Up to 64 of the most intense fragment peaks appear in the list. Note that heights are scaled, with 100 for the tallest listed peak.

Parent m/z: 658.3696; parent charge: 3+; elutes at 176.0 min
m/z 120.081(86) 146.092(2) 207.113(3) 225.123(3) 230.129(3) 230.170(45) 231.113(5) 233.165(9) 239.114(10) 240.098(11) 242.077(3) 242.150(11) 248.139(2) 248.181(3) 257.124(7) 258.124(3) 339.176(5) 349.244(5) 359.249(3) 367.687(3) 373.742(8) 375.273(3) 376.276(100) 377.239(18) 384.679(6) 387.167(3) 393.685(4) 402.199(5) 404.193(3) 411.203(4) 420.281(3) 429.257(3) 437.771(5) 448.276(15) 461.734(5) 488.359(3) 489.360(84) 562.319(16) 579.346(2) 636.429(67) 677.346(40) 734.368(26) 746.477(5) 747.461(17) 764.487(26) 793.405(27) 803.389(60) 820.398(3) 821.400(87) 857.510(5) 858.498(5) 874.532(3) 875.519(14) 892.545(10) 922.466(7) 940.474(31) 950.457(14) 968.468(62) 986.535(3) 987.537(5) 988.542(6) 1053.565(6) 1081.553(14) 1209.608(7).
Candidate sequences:
#1 (tmt)-FANDGSFLQQFLK(tmt) 99%
Chemical formula: C87[13C]8H143N19[15N]2O24
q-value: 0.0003
Neutral mass: 1972.087 Da
Marked peaks: 376.28 is y1 | 489.36 is y2 | 636.43 is y3 | 764.49 is y4 | 892.55 is y5 | 377.24 is b1 | 448.28 is b2 | 562.32 is b3 | 677.35 is b4 | 734.37 is b5 | 821.40 is b6 | 968.47 is b7 | 1081.55 is b8 | 1209.61 is b9 | 359.25 is y1-NH3 | 746.48 is y4-H2O | 747.46 is y4-NH3 | 875.52 is y5-NH3 | 803.39 is b6-H2O | 950.46 is b7-H2O | 349.24 is a1 | 420.28 is a2 | 793.41 is a6 | 940.47 is a7 | 1053.57 is a8 | 242.15 is LQ internal | 257.12 is QQ internal | 404.19 is QQF internal | 120.08 is imm. F | 230.17 is whole tag

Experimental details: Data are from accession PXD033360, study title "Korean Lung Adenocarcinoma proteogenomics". Taxonomy: Homo sapiens. Sample details: material: lung tissue; clinical group: never-smoker lung adenocarcinoma without EGFR or ALK alteration; extract: tryptic peptides, high-pH reversed-phase fraction, global proteome; fraction: 22. Protease used: trypsin. The instrument in this experiment was Q Exactive; ions were fragmented by HCD.